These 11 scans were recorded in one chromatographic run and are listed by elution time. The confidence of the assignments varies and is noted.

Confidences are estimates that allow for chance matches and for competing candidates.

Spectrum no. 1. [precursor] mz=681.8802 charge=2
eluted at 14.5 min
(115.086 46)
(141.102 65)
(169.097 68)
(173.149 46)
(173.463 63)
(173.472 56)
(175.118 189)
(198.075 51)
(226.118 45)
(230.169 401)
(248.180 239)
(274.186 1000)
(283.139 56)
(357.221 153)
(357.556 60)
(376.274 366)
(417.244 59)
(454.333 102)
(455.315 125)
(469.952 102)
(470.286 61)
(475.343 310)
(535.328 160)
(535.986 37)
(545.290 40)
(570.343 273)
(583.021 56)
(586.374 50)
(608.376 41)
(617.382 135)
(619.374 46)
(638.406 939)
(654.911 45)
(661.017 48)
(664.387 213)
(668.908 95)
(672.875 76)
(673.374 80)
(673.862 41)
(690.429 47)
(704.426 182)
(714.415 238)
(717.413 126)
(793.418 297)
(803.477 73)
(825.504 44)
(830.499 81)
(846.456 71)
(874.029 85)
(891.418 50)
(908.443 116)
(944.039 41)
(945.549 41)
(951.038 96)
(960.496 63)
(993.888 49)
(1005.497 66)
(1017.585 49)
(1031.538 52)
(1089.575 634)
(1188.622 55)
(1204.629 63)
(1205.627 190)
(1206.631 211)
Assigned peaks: y1 175.118, cleaved tag 230.169, y2 274.186, b2 455.315, b8^2+ 545.290, b3 570.343, parent-18^2+ 672.875, parent-18^2+ isotope 673.374, b4 717.413, y7 793.418, b5 830.499, y8-17 891.418, y8 908.443, y9 1005.497, b8 1089.575
Candidates:
#1 K(+229.16)PDFIGSDVR: probable, 90%

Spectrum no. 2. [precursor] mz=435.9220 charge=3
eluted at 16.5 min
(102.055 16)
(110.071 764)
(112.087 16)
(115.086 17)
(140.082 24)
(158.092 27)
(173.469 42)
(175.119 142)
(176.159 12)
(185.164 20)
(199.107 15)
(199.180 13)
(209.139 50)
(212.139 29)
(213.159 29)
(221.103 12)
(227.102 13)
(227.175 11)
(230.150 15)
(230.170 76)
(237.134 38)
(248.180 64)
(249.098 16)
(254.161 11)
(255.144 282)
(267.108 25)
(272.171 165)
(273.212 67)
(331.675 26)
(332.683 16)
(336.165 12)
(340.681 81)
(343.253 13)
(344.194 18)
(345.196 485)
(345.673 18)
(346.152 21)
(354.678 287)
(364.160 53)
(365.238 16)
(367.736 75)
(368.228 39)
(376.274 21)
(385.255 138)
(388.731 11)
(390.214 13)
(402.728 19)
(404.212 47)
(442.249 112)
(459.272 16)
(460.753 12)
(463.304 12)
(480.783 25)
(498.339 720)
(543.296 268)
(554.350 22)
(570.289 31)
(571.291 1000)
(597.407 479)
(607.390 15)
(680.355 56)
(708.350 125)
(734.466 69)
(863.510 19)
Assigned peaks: imm E 102.055, imm H 110.071, imm R-17 112.087, y1-17 158.092, y1 175.119, internal-VL-28 185.164, internal-PE-28 199.107, internal-LL-28 199.180, internal-HV-28 209.139, internal-VL 213.159, internal-PE 227.102, internal-LL 227.175, cleaved tag 230.170, internal-HV 237.134, internal-EH-18 249.098, y2-18 254.161, y2-17 255.144, internal-EH 267.108, y2 272.171, b1 345.196, b4-18^2+ 345.673, internal-PEH-18 346.152, b4^2+ 354.678, internal-PEH 364.160, y6^2+ 367.736, y3-17 368.228, y3 385.255, b5^2+ 404.212, b2 442.249, b6^2+ 460.753, internal-HVLL 463.304, y8^2+ 480.783, y4 498.339, a3 543.296, b3 571.291, y5 597.407, a4 680.355, b4 708.350, y6 734.466, y7 863.510
Candidates:
#1 (+229.16)-DPEHVLLPR selected as M+1: confident, 99%

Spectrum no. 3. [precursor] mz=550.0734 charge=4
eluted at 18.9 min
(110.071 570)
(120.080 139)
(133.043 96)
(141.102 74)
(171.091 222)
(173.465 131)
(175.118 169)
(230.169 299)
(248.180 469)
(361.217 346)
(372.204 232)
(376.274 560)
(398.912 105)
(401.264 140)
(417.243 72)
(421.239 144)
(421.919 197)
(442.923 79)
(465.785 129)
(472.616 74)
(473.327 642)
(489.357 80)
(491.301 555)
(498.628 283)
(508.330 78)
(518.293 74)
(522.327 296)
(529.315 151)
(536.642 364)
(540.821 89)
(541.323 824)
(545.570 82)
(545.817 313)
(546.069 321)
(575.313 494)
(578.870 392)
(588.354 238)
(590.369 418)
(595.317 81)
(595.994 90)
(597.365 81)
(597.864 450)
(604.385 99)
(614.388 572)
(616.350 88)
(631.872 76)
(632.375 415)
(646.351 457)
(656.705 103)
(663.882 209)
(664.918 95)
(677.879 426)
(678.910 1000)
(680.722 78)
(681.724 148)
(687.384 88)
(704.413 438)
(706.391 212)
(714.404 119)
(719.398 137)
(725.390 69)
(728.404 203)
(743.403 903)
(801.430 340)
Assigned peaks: imm H 110.071, cleaved tag 230.169, y1 376.274, b3^2+ 401.264, y5^2+ 421.239, b4^2+ 465.785, y2 491.301, b9^3+ 498.628, b5^2+ 522.327, b10^3+ 536.642, parent-18^4+ 545.570, parent-17^4+ 545.817, parent-17^4+ isotope 546.069, b6^2+ 578.870, y3 590.369, b7^2+ 614.388, b8^2+ 678.910, y4-17 687.384, y4 704.413
Candidates:
#1 (+229.16)-K(+229.16)VN(+0.98)EILAEHNVDK(+229.16): confident, 98%

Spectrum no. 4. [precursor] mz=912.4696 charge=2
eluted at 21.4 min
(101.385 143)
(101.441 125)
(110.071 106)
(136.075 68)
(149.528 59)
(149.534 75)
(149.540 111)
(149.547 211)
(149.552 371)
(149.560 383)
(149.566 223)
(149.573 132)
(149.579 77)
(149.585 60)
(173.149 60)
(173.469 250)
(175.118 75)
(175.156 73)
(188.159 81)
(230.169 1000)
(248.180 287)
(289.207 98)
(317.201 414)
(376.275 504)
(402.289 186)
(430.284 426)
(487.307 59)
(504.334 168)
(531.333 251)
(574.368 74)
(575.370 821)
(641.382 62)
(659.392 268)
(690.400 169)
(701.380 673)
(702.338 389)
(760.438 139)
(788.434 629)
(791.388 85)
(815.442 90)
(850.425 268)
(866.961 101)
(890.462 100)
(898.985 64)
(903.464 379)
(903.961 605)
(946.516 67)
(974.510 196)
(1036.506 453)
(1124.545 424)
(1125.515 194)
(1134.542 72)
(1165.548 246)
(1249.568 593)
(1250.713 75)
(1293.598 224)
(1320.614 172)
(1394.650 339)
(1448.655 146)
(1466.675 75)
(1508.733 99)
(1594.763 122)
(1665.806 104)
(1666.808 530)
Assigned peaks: cleaved tag 230.169, a1 289.207, b1 317.201, y1 376.275, a2 402.289, b2 430.284, y2-17 487.307, y2 504.334, b3 531.333, y3 575.370, b4-18 641.382, b4 659.392, y4 690.400, a5 760.438, b5 788.434, y5 850.425, parent-18^2+ 903.464, parent-17^2+ 903.961, a6 946.516, b6 974.510, y6 1036.506, b7 1134.542, y7 1165.548, b8 1249.568, y8 1293.598, b9 1320.614, y9 1394.650, b10 1448.655
Candidates:
#1 (+229.16)-SITQEWC(+57.02)DAQK(+229.16): confident, 99%

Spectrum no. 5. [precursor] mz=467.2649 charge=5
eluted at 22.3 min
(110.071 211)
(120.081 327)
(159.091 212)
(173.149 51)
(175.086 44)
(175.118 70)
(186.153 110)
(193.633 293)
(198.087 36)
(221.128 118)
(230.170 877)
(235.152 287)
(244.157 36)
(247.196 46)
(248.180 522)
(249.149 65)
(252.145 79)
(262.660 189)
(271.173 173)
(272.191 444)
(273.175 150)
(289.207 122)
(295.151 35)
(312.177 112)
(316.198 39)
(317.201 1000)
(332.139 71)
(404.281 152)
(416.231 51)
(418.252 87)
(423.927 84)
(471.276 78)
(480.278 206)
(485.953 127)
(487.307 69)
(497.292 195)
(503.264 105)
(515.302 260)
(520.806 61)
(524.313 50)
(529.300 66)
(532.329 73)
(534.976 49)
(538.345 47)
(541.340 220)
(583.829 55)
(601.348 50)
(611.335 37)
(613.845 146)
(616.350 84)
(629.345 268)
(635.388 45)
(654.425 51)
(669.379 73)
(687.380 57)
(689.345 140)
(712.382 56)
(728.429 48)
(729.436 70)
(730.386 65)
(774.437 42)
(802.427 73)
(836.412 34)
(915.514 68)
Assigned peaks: imm H 110.071, imm F 120.081, y1 175.118, cleaved tag 230.170, b3-18 471.276, parent^4+ 583.829, y9^2+ 712.382
Candidates:
#1 (+229.16)-ATSIAHVC(+57.02)GFEK(+229.16)EIRR: unlikely, 20%
#2 (+229.16)-VTGWTLAYYLWLALLYR selected as M+1: unlikely, 10%
#3 none of these: likely, 70%

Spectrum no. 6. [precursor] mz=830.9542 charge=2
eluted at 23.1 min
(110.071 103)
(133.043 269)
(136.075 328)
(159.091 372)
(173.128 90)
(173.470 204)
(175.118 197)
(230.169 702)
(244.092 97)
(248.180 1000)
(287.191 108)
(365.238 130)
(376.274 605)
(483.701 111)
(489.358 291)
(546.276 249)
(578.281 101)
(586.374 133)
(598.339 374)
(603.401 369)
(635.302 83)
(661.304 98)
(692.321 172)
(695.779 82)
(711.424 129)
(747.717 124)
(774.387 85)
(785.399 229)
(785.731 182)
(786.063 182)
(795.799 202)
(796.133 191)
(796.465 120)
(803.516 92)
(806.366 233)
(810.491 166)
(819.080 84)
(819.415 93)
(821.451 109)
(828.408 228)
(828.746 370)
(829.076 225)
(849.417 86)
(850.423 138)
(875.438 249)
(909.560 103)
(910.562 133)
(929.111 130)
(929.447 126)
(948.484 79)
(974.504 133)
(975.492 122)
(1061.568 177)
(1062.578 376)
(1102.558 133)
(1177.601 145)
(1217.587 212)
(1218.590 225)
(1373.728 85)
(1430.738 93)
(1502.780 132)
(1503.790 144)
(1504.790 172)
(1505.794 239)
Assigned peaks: imm Y 136.075, y1 175.118, cleaved tag 230.169, b1 287.191, b4 598.339, b5 711.424, b6 810.491, y8 849.417, y8 isotope 850.423, b7 909.560, b7 isotope 910.562, y9 948.484, y10 1061.568, y10 isotope 1062.578
Candidates:
#1 (+229.16)-GPVDLVVSGPNYGR selected as M+2: likely, 80%
#2 none of these: unlikely, 20%

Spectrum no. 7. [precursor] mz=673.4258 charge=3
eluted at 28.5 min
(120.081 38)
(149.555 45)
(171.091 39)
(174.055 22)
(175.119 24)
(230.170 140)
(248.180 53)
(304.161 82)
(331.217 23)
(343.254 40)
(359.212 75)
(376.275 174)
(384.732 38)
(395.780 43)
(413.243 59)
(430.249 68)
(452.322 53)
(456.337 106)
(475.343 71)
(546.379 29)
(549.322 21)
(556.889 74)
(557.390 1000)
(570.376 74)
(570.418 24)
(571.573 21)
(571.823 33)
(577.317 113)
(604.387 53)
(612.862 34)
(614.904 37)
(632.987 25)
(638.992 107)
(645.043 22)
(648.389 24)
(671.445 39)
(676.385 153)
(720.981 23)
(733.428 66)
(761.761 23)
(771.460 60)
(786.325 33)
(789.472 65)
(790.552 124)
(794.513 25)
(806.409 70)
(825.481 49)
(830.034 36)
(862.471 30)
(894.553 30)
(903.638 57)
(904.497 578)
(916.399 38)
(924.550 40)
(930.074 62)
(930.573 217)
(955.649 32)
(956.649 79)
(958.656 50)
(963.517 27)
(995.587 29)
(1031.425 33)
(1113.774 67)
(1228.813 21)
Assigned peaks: imm F 120.081, cleaved tag 230.170, a1 331.217, b1 359.212, y1 376.275, y3^2+ 395.780, b2 430.249, y4^2+ 452.322, a3 549.322, y6^2+ 557.390, b3 577.317, y7^2+ 614.904, a4 648.389, y8^2+ 671.445, b4 676.385, y9^2+ 720.981, b5-18 771.460, b5 789.472, y3 790.552, y10^2+ 794.513, y11^2+ 830.034, y4 903.638, b6 904.497, y6 1113.774
Candidates:
#1 (+229.16)-EAFVIDPLIGK(+229.16)K(+229.16) selected as M+1: confident, 99%

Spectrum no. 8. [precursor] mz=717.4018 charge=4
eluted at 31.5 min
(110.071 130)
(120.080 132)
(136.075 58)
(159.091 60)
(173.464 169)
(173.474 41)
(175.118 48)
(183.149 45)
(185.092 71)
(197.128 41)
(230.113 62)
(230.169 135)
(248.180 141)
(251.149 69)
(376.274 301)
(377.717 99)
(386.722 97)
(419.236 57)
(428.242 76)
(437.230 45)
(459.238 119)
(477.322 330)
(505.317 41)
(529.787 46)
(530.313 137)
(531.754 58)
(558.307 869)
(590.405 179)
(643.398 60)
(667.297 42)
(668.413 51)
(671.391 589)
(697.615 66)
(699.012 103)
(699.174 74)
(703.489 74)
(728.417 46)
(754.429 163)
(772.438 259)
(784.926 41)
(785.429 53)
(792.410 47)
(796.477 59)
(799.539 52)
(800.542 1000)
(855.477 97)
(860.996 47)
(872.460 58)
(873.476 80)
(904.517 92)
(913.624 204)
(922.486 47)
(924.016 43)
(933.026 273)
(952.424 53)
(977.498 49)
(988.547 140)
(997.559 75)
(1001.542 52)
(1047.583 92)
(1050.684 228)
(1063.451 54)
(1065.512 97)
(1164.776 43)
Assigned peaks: imm H 110.071, imm W 159.091, internal-TQ 230.113, cleaved tag 230.169, internal-LH 251.149, y1 376.274, internal-WLH 437.230, b3 459.238, y2 477.322, a4 530.313, b4 558.307, y3 590.405, a5 643.398, b5 671.391, y4 703.489, b6-18 754.429, b6 772.438, y11^2+ 796.477, y5 800.542, b7-18 855.477, y12^2+ 860.996, y13^2+ 904.517, y6 913.624, y14-18^2+ 924.016, y14^2+ 933.026, y15-17^2+ 988.547, b8 1001.542, y16^2+ 1047.583, y7 1050.684
Candidates:
#1 (+229.16)-DGGVITTQGSENQWLHLPLITK(+229.16) selected as M+1: confident, 99%

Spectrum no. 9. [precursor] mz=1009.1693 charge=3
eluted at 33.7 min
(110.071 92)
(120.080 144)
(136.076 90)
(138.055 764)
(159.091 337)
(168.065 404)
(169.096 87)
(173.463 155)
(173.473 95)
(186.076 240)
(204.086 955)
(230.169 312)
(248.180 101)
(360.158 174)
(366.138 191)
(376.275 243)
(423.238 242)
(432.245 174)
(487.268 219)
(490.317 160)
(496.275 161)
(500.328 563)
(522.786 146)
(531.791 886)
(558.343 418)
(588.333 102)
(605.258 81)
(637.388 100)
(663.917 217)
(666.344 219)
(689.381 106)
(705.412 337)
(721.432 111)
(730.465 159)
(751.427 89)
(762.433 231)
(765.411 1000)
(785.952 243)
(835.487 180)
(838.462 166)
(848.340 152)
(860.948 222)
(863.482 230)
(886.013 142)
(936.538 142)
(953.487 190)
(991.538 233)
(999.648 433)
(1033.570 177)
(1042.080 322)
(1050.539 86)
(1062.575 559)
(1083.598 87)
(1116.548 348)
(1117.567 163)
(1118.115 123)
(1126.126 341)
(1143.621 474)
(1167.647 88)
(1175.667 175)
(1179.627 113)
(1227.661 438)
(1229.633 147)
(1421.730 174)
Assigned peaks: imm F 120.080, imm Y 136.076, imm W 159.091, cleaved tag 230.169, y1 376.275, y2 490.317, internal-PSTFN(+0.98)G 605.258, y3 637.388, b3 666.344, y4 751.427, b4 765.411, y5 838.462, y6 953.487, b7 1050.539, y7 1116.548, y8 1229.633
Candidates:
#1 (+229.16)-YSWVPSTFN(+0.98)GAGDALIYDSNFNK(+229.16): probable, 90%

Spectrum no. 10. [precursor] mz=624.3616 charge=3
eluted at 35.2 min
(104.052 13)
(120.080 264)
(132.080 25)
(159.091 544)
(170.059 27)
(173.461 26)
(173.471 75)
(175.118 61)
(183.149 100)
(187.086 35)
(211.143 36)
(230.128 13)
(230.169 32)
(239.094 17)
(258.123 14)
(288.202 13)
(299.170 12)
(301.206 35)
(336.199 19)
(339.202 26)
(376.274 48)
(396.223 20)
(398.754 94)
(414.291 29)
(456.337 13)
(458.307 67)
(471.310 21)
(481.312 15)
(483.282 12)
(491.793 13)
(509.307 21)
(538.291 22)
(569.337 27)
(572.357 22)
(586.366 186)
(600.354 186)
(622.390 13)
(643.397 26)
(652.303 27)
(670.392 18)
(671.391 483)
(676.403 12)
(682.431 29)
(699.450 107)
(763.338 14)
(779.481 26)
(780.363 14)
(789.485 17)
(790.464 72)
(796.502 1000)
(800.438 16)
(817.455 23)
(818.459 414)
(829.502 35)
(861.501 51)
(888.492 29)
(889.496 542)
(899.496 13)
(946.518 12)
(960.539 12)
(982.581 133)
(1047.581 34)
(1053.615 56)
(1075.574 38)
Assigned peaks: imm F 120.080, imm W 159.091, y1 175.118, internal-PI-28 183.149, internal-PI 211.143, internal-AW-28 230.128, cleaved tag 230.169, internal-AW 258.123, y2 288.202, internal-IQG 299.170, b1 301.206, internal-PIQ 339.202, internal-PIQG 396.223, y7^2+ 398.754, b2 414.291, y4 458.307, b3 471.310, y8-17^2+ 483.282, y8^2+ 491.793, internal-PIQGL 509.307, y5-17 569.337, a4 572.357, y5 586.366, b4 600.354, internal-PIQGLI 622.390, a5 643.397, b5 671.391, y6 699.450, y7-17 779.481, a6 790.464, y7 796.502, b6 818.459, a7 861.501, b7 889.496, y8 982.581, a8 1047.581, y9 1053.615, b8 1075.574
Candidates:
#1 (+229.16)-ALGEAFAWPIQGLIR: confident, 99%

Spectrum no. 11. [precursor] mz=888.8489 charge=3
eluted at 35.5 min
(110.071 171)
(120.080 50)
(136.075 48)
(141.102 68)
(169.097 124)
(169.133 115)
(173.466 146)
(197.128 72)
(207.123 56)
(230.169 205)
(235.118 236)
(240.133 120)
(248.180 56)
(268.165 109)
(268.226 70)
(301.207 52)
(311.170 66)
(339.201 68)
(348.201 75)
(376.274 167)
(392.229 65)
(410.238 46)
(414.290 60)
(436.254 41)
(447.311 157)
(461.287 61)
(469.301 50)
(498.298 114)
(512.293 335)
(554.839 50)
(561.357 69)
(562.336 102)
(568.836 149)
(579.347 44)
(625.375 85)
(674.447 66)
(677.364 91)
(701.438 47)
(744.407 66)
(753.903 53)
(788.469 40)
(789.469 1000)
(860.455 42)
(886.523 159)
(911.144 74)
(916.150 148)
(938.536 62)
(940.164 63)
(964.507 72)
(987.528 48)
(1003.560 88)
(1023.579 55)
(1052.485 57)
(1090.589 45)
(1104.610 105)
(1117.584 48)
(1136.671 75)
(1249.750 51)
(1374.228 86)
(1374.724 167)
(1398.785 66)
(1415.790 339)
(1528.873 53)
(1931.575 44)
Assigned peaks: imm H 110.071, imm F 120.080, internal-PH-28 207.123, cleaved tag 230.169, internal-PH 235.118, b1 301.207, internal-PHL 348.201, y1 376.274, b2 414.290, y6-18^2+ 436.254, y2 447.311, internal-PHLL 461.287, b7^2+ 512.293, b3 561.357, y3 562.336, b8^2+ 568.836, b9^2+ 625.375, b4 674.447, y4 677.364, b5 789.469, b6 886.523, y15^2+ 938.536, y7 1003.560, b7 1023.579, y8 1104.610, b8 1136.671, b9 1249.750, y11 1415.790, y12 1528.873
Candidates:
#1 (+229.16)-AIFLDPHLLPTLTNVLN(+0.98)DAK(+229.16): confident, 99%

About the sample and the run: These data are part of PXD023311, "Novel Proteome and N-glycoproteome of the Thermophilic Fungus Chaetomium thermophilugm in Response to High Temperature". Biological source: Thermochaetoides thermophila. Sample details: strain: CGMCC 3.17990; material: mycelium; medium: CCM medium; time: 3 days growth; temperature: 30, 50 and 55 °C mixed in one TMT set; fraction: 14. Proteins were cut into peptides with trypsin. Fragmentation by HCD; spectra measured on Q Exactive Plus.